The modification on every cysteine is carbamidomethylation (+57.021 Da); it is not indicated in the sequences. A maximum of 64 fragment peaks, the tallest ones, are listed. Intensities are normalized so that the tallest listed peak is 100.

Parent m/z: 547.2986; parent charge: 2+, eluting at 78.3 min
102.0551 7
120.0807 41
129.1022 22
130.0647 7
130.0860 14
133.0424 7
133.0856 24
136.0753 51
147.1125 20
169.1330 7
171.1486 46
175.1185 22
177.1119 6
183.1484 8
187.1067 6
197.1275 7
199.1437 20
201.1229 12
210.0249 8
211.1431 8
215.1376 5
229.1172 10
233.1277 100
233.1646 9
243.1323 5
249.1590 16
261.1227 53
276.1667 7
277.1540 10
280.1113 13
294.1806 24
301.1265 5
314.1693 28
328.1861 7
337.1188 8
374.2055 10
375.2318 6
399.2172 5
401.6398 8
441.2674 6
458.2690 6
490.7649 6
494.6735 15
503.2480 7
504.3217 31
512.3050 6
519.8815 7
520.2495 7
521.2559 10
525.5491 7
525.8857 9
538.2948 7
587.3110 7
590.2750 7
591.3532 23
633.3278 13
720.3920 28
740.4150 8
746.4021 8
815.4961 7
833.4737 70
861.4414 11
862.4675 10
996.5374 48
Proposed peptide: PYLESPLFK, secure, 99%
Modified residues: none
Elemental formula: C54H80N10O14
Theoretical neutral mass: 1092.5855 Da
Error: -2.6 ppm
Intensity explained: 58%
Backbone bonds with an ion: 7 of 8
Order taken from the database: P6-L7
Assignments:
102.0551 7 imm E
120.0807 41 imm F
129.1022 22 y1-H2O+
130.0647 7 ?
130.0860 14 y1-NH3+
133.0424 7 ?
133.0856 24 ?
136.0753 51 imm Y
147.1125 20 y1+
169.1330 7 ?
171.1486 46 ?
175.1185 22 ?
177.1119 6 ?
183.1484 8 internal PL-CO
187.1067 6 ?
197.1275 7 ?
199.1437 20 ?
201.1229 12 ?
210.0249 8 ?
211.1431 8 internal PL
215.1376 5 internal LE-CO
229.1172 10 ?
233.1277 100 a2+
233.1646 9 ?
243.1323 5 internal LE
249.1590 16 ?
261.1227 53 b2+
276.1667 7 ?
277.1540 10 y2-NH3+
280.1113 13 ?
294.1806 24 y2+
301.1265 5 ?
314.1693 28 ?
328.1861 7 ?
337.1188 8 ?
374.2055 10 b3+
375.2318 6 ?
399.2172 5 ?
401.6398 8 ?
441.2674 6 ?
458.2690 6 ?
490.7649 6 ?
494.6735 15 ?
503.2480 7 b4+
504.3217 31 y4+
512.3050 6 ?
519.8815 7 ?
520.2495 7 ?
521.2559 10 ?
525.5491 7 ?
525.8857 9 ?
538.2948 7 p-H2O++
587.3110 7 ?
590.2750 7 b5+
591.3532 23 y5+
633.3278 13 ?
720.3920 28 y6+
740.4150 8 ?
746.4021 8 ?
815.4961 7 ?
833.4737 70 y7+
861.4414 11 ?
862.4675 10 ?
996.5374 48 y8+

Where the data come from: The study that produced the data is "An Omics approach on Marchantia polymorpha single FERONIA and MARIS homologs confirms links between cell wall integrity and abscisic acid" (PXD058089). Biological source: Marchantia polymorpha. Sample conditions: run type: fraction series; material: thallus with rhizoids; pooled conditions: Tak-1, Tak-2, Mpfer-1, Mpmri-1; extract: strong cation exchange fractionation; fraction: SCX fraction 6. The proteins underwent trypsin digestion. Instrument = Q Exactive Plus; fragmentation = HCD.